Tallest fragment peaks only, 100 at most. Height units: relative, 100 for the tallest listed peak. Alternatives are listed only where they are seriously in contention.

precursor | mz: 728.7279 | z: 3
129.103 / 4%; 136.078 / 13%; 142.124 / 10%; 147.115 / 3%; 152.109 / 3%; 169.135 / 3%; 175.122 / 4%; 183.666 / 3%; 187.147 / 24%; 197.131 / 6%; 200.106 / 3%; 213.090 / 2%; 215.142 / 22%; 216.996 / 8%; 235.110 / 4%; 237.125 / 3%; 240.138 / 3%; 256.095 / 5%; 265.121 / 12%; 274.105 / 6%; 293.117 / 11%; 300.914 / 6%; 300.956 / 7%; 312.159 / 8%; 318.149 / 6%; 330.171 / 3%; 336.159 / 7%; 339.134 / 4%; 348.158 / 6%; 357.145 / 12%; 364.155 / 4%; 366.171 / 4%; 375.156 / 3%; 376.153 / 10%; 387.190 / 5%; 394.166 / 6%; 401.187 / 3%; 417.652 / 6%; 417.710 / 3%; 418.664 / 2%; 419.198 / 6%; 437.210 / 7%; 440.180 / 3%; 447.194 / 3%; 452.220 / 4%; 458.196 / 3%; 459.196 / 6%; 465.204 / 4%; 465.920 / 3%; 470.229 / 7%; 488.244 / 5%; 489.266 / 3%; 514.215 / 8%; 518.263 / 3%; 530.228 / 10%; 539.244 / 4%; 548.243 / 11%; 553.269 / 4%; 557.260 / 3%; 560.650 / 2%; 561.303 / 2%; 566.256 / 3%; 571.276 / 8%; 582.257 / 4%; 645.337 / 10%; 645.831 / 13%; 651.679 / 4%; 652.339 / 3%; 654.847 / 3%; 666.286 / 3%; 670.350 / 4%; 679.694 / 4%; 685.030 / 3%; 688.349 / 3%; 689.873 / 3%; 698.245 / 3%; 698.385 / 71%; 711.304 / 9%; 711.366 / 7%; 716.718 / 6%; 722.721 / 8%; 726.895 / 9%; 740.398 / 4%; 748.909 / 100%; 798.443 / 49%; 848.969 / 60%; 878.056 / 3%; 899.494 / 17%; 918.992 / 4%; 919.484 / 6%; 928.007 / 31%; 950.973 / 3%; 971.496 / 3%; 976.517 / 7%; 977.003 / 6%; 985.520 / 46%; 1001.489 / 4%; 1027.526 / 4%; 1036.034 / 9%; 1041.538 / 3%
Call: LTDGTTVTPNNTASRPSKPAR (confidence 90%)
Mods: none | Chemical formula: C90H154N30O33 | Monoisotopic mass: 2183.1295 Da | Precursor error: +14.8 ppm | Intensity explained: 60% | Cleavages seen: 9 of 20 | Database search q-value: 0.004 | Neutral mass: 2183.162 Da
Assigned peaks:
y14++: 748.909
y13++: 698.385
y16++: 848.969
y15++: 798.443
y19++: 985.520
y18++: 928.007
a2+: 187.147
b2+: 215.142
y17++: 899.494
y20++: 1036.034
b3-H2O+: 312.159
precursor-H2O+++: 722.721
b6-H2O+: 571.276
b5-H2O+: 470.229
y19-H2O++: 976.517
y19-NH3++: 977.003
internal-TDG: 274.105
y18-NH3++: 919.484
b2-H2O+: 197.131
b5+: 488.244
internal-TDG-H2O: 256.095
b4+: 387.190
y20-NH3++: 1027.526
b7-H2O+: 670.350
y1+: 175.122
y18-H2O++: 918.992
y14-NH3++: 740.398
y13-NH3++: 689.873
b3+: 330.171
internal-TDGT: 375.156

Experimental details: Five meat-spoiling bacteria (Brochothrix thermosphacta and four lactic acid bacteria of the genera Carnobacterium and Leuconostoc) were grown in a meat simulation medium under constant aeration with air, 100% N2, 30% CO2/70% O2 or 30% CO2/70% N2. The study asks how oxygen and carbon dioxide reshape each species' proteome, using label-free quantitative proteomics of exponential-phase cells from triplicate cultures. Recorded for this sample: material: bacterial cells; medium: meat simulation medium; time: exponential growth phase. The proteins were cleaved with trypsin. Fragment spectra were generated by HCD and measured on Q Exactive HF-X.